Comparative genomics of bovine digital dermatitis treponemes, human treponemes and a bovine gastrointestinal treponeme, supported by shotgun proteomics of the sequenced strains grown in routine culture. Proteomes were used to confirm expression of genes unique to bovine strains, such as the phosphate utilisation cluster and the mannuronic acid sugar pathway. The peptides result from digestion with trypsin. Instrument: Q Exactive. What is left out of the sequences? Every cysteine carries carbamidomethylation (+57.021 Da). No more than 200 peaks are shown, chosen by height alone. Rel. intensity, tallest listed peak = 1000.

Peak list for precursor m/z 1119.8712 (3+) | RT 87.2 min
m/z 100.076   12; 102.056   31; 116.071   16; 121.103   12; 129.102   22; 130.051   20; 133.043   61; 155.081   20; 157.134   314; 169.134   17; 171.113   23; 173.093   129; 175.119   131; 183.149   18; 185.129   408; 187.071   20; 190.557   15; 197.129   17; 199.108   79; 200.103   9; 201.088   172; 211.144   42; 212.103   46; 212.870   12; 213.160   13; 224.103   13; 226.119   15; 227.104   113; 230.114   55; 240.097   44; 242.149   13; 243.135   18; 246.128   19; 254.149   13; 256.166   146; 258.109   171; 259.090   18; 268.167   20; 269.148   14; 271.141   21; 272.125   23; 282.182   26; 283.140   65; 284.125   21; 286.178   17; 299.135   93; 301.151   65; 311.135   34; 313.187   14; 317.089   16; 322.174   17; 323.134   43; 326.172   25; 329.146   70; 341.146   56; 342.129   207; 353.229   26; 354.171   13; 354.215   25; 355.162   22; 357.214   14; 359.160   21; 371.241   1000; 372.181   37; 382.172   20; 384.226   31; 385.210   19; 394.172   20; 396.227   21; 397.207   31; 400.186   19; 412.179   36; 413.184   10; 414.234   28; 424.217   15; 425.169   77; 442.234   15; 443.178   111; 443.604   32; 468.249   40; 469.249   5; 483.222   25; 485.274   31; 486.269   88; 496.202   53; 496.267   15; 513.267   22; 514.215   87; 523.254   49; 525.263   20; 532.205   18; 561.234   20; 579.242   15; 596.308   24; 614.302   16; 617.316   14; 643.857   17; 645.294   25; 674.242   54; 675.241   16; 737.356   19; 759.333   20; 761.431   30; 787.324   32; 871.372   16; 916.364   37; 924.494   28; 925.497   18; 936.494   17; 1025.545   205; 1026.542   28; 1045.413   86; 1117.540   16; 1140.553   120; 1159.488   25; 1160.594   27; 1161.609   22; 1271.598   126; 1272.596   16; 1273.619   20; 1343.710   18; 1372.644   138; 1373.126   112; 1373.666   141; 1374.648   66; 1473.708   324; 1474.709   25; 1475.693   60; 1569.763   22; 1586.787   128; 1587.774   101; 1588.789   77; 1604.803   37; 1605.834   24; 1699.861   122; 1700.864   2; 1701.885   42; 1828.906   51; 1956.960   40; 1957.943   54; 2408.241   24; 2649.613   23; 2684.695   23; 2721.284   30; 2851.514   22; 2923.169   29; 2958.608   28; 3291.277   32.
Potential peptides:
  ALAEGATPEDTACIEELLTTMDTYFKDPVR (confident, 99%)
Calculated monoisotopic mass: 3356.5792 Da; Mass error: +3.7 ppm; Intensity explained: 66%; Backbone bonds with an ion: 19 of 29; Residues whose order the peaks leave open: A1-L2, T7-I14, F25-K26, P28-V29
Assigned peaks:
- E immonium, 102.056
- C(cam) immonium, 133.043
- AT-H2O internal, 155.081
- a2, 157.134
- PV-CO internal, 169.134
- TP-CO internal, 171.113
- AT internal, 173.093
- y1, 175.119
- b2, 185.129
- EG internal, 187.071
- PV internal, 197.129
- TP internal, 199.108
- AE internal, 201.088
- GAT-H2O internal, 212.103
- PE internal, 227.104
- GAT internal, 230.114
- AEG-H2O internal, 240.097
- IE internal, 243.135
- b3, 256.166
- AEG internal, 258.109
- EE internal, 259.090
- AEGA internal, 329.146
- PED internal, 342.129
- y3-H2O, 353.229
- y3-NH3, 354.215
- a4, 357.214
- y3, 371.241
- b4, 385.210
- a5, 414.234
- b5-H2O, 424.217
- b5, 442.234
- TPED internal, 443.178
- a6, 485.274
- y4, 486.269
- b6, 513.267
- PEDTA internal, 514.215
- CIEE internal, 532.205
- b7-H2O, 596.308
- PEDTAC internal, 674.242
- PEDTAC internal isotope, 675.241
- y12^2, 737.356
- y6, 761.431
- y7, 924.494
- y7 isotope, 925.497
- y8, 1025.545
- y8 isotope, 1026.542
- y9, 1140.553
- y10, 1271.598
- y10 isotope, 1272.596
- y11, 1372.644
- y12, 1473.708
- y12 isotope, 1474.709
- y13-NH3, 1569.763
- y13, 1586.787
- y14, 1699.861
- y14 isotope, 1700.864
- y15, 1828.906
- y16, 1957.943